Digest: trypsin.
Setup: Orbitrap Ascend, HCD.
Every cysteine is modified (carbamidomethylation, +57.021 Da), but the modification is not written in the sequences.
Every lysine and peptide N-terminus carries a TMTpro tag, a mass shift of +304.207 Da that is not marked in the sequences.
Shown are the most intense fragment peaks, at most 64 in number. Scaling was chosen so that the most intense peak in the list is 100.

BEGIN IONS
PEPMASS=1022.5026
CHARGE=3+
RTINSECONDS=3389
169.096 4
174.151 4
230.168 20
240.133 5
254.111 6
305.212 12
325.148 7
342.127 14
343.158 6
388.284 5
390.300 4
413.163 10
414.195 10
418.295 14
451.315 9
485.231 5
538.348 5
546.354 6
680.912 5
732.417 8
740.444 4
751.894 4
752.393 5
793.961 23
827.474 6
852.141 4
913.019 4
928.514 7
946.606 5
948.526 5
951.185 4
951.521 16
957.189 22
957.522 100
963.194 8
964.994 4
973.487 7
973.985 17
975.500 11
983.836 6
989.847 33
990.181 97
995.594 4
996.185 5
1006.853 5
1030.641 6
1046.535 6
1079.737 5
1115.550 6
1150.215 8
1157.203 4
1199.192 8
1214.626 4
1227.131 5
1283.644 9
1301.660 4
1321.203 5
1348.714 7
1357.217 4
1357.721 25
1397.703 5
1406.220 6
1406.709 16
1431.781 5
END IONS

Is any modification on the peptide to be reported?
Yes, this peptide carries phosphorylation on S10 and phosphorylation on S12.

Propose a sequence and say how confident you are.
LGAGEGGEAS(ph)VS(ph)PEKTSTTSK (very strong, 99%)

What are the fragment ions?
305.212: tag ion
390.300: a1
418.295: b1
451.315: y1
538.348: y2
546.354: b3
680.912: y7 2+
732.417: b5
740.444: y4
793.961: y9 2+
827.474: y5
928.514: y6
948.526: int PEKTST
975.500: b8
989.847: precursor-H3PO4 3+
990.181: precursor-H3PO4 3+ iso1
1046.535: b9
1115.550: b10-H3PO4
1214.626: b11-H3PO4

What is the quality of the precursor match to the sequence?
Calculated m/z 1022.5136 implies an error of -10.7 ppm.

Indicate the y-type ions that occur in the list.
y1, y2, y4, y5, y6, y7 and y9.

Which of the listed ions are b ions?
b1, b3, b5, b8 and b9.

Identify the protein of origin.
Treacle protein (TCOF1, Q13428, Homo sapiens), residues 1367 to 1387.